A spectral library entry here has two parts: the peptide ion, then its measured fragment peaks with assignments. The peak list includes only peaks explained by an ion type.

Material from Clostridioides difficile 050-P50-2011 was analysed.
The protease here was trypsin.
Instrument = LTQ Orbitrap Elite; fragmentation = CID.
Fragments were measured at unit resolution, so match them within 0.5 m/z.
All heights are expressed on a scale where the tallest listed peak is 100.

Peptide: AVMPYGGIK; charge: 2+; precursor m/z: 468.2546
mz 143.12 intens 6 <a2>
mz 171.11 intens 13 <b2>
mz 274.11 intens 5 <a3>
mz 302.22 intens 13 <b3>
mz 383.32 intens 100 <y7++>
mz 458.83 intens 37 <parent-H2O++>
mz 537.37 intens 3 <y5>
mz 634.40 intens 81 <y6>
mz 635.42 intens 19 <y6 iso1>
mz 765.45 intens 69 <y7>
mz 766.52 intens 21 <y7 iso1>
Certainty: highly likely

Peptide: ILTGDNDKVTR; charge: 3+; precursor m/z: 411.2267
mz 199.13 intens 8 <a2>
mz 227.13 intens 9 <b2>
mz 405.25 intens 4 <parent-H2O+++>
mz 452.74 intens 3 <y8++>
mz 494.45 intens 2 <y9-H2O++>
mz 503.39 intens 100 <y4 or y9++>
mz 550.90 intens 26 <y10-H2O++>
mz 559.90 intens 11 <y10++>
Certainty: highly likely

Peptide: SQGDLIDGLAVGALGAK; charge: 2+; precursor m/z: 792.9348
mz 388.19 intens 15 <b4>
mz 459.30 intens 11 <y5>
mz 483.34 intens 11 <b5-H2O>
mz 501.33 intens 11 <b5>
mz 516.37 intens 39 <y6>
mz 517.30 intens 8 <y6 iso1>
mz 596.43 intens 13 <b6-H2O>
mz 614.34 intens 23 <b6>
mz 615.44 intens 29 <y7>
mz 685.53 intens 5 <y15++>
mz 686.50 intens 47 <y8>
mz 687.43 intens 10 <y8 iso1>
mz 701.47 intens 7 <a7>
mz 729.51 intens 15 <b7>
mz 730.48 intens 8 <b7 iso1>
mz 768.49 intens 8 <b8-H2O>
mz 856.64 intens 43 <y10>
mz 857.67 intens 17 <y10 iso1>
mz 881.52 intens 9 <b9-H2O>
mz 899.43 intens 21 <b9>
mz 970.63 intens 11 <b10>
mz 971.64 intens 100 <y11>
mz 972.61 intens 29 <y11 iso1>
mz 1069.59 intens 12 <b11>
mz 1070.57 intens 8 <b11 iso1>
mz 1084.71 intens 41 <y12>
mz 1085.77 intens 17 <y12 iso1>
mz 1197.87 intens 15 <y13>
mz 1198.87 intens 9 <y13 iso1>
mz 1310.89 intens 7 <b14>
mz 1311.87 intens 6 <b14 iso1>
mz 1369.79 intens 19 <y15>
mz 1370.95 intens 11 <y15 iso1>
Certainty: almost certain